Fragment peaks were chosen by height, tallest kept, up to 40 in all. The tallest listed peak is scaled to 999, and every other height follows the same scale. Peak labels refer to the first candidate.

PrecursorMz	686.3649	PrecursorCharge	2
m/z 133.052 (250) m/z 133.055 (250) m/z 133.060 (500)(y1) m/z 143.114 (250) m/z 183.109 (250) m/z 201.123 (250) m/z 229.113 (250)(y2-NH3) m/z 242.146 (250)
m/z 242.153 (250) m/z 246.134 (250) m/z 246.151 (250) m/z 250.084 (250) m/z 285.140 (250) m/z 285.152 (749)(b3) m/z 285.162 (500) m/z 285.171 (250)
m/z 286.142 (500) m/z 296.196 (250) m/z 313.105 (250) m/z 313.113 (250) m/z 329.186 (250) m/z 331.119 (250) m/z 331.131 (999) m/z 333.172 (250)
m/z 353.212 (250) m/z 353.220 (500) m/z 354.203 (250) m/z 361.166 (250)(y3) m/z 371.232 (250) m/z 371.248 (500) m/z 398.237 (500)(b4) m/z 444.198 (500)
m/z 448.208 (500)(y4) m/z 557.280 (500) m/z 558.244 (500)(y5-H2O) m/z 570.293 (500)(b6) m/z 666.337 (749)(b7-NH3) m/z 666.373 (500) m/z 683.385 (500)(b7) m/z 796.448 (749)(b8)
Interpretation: GLNIGDIIQSDLN
Probability: 0.99
Other contenders: none found
Chemical formula: C58H98N16O22
Calculated monoisotopic mass: 1370.7042 Da
Precursor error: +8.1 ppm
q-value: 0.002
Measured neutral mass: 1370.715 Da
Cleavage: one end was not made by the enzyme
Residues the ladder does not order: G1-N3, G5-D6, D11-L12

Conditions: Source species: Chlamydomonas reinhardtii. Phosphoproteomics of Chlamydomonas reinhardtii wild type and phototropin mutant cells to find kinases in the phototropin signaling pathway. Cells were dark acclimated and then exposed to blue light. Digested with trypsin. Recorded on TripleTOF 5600.